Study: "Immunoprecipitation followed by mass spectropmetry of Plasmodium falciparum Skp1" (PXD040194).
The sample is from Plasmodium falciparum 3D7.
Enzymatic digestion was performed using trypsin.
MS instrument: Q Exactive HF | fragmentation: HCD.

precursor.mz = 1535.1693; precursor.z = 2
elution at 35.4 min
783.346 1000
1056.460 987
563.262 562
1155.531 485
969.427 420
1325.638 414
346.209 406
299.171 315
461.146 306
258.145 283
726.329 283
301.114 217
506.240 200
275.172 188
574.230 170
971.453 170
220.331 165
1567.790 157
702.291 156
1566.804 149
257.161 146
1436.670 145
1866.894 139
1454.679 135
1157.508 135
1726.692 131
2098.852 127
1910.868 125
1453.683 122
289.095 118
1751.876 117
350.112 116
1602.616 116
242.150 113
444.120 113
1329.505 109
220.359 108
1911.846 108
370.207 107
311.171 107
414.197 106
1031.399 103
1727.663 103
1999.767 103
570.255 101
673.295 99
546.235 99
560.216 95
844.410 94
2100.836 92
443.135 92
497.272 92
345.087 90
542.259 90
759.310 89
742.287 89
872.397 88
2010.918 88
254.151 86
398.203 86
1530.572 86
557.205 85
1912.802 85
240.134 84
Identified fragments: {"y2": 275.17, "y3": 346.21, "y4": 506.24, "y5": 563.26, "y6": 726.33, "y7": 783.35, "y8": 969.43, "y9": 1056.46, "y10": 1155.53, "y12": 1325.64, "y13": 1453.68, "y2-H2O": 257.16, "y2-NH3": 258.15, "y5-NH3": 546.24, "y13-NH3": 1436.67, "internal QL": 242.15, "internal GPV": 254.15, "internal C[+57.0215]Q": 289.10, "internal GQL": 299.17, "internal QGD": 301.11, "internal GGPV": 311.17, "internal QLQ": 370.21, "internal C[+57.0215]QGD": 461.15, "y13 M+1": 1454.68}
Likeliest peptide: SC[+57.0215]QGDSGGPVVC[+57.0215]NGQLQGIVSWGYGC[+57.0215]AQK 90%
Monoisotopic mass: 3068.3539 Da | Precursor mass error: -9.7 ppm | Share of listed intensity explained: 62% | Specificity: one end was not made by the enzyme